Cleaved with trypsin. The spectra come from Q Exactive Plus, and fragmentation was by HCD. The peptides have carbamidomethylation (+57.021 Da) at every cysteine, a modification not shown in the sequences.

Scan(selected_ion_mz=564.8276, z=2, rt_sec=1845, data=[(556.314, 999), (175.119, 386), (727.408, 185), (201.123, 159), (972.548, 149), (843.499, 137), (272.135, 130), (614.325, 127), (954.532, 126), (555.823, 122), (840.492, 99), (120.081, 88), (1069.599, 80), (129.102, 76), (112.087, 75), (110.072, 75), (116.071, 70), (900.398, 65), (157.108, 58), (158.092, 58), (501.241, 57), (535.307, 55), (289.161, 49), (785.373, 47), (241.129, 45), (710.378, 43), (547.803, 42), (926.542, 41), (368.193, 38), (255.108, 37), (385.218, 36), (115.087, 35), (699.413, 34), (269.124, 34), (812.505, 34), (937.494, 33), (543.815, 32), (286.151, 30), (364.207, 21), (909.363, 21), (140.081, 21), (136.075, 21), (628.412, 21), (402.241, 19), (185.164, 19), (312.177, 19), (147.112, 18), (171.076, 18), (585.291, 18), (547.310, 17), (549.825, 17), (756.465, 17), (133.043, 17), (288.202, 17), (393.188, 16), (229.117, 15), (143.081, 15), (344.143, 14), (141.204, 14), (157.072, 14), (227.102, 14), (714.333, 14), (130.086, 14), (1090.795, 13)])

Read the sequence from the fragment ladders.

The neutral mass of the precursor (m/z 564.8276, 2+) is 1127.641 Da.

The y series goes from the C-terminus, and its starting value is water plus a proton (19.018):
y1 175.119: +156.101 = R
y2 289.161: +114.042 = N
y3 402.241: +113.080 = L/I
y5 628.412: +226.171 = maybe L/I + L/I
y6 756.465: +128.053 = Q
y7 843.499: +87.034 = S
y8 972.548: +129.049 = E
Last y ion to whole peptide (MH+): 156.10 = R

b ladder, starting at 1.007 for a proton, read from the N-terminus:
b2 286.151: +285.144 = a gap, perhaps E + R, or V + W
b4 501.241: +215.090 = a gap, perhaps N + T, or Q + S
b5 614.325: +113.084 = L/I
b6 727.408: +113.083 = L/I
b7 840.492: +113.084 = L/I
b8 954.532: +114.040 = N
Final b -> MH+ less water: 156.11 = R

The matched peptide reads RESQLLLNR and has a calculated mass of 1127.641 Da. The ladders do not distinguish L from I.

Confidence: 0.99
Assignments:
parent-NH3 2+ 556.314
y1 175.119
b6 727.408
y8 972.548
y7 843.499
y2-NH3 272.135
b5 614.325
b8 954.532
parent-H2O 2+ 555.823
b7 840.492
R-NH3 immonium 112.087
y1-H2O 157.108
y1-NH3 158.092
b4 501.241
y2 289.161
b6-NH3 710.378
a8 926.542
y3-NH3 385.218
a6 699.413
b2-NH3 269.124
b2 286.151
b6 2+ 364.207
y5 628.412
y3 402.241
y6 756.465